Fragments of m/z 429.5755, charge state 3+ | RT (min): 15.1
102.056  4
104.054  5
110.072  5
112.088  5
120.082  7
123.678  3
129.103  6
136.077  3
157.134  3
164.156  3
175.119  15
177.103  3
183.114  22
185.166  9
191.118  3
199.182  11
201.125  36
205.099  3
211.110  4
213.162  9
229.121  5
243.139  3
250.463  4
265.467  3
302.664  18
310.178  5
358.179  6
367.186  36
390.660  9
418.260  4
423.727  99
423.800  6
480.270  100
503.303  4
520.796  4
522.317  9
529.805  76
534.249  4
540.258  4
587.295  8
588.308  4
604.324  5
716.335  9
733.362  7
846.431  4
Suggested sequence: EVVLIEGESRR
ID confidence: 99%
Close rivals: none found
Elemental formula: C54H95N17O19
Calculated monoisotopic mass: 1285.6990 Da
Error: +4.4 ppm
Explained intensity: 78%
Protein match: tRNA-2-methylthio-N(6)-dimethylallyladenosine synthase (miaB, A0A4P6HPP0)
Location: 382-392
Peak annotations:
102.056  4 [a1]
104.054  5 [?]
110.072  5 [?]
112.088  5 [immonium R-NH3]
120.082  7 [?]
123.678  3 [?]
129.103  6 [?]
136.077  3 [?]
157.134  3 [?]
164.156  3 [?]
175.119  15 [y1]
177.103  3 [?]
183.114  22 [?]
185.166  9 [VL-CO internal]
191.118  3 [?]
199.182  11 [?]
201.125  36 [a2]
205.099  3 [?]
211.110  4 [b2-H2O]
213.162  9 [VL internal]
229.121  5 [b2]
243.139  3 [?]
250.463  4 [?]
265.467  3 [?]
302.664  18 [y5^2+]
310.178  5 [b3-H2O]
358.179  6 [y6-H2O^2+]
367.186  36 [y6^2+]
390.660  9 [?]
418.260  4 [y3]
423.727  99 [y7^2+]
423.800  6 [?]
480.270  100 [y8^2+]
503.303  4 [?]
520.796  4 [y9-H2O^2+]
522.317  9 [?]
529.805  76 [y9^2+]
534.249  4 [?]
540.258  4 [?]
587.295  8 [y5-NH3]
588.308  4 [?]
604.324  5 [y5]
716.335  9 [y6-NH3]
733.362  7 [y6]
846.431  4 [?]

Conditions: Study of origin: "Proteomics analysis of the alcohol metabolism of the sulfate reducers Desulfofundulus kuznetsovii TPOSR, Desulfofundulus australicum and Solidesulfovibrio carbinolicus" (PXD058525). Conditions of this sample: material: cells; genotype: wild type; treatment: electron donor: ethanol; dose: 20 mM; medium: sulfate basal medium with cobalt and vitamin B12; time: mid-exponential phase. The sample was digested using trypsin. Note that the data were acquired on Orbitrap Exploris 480 with HCD fragmentation.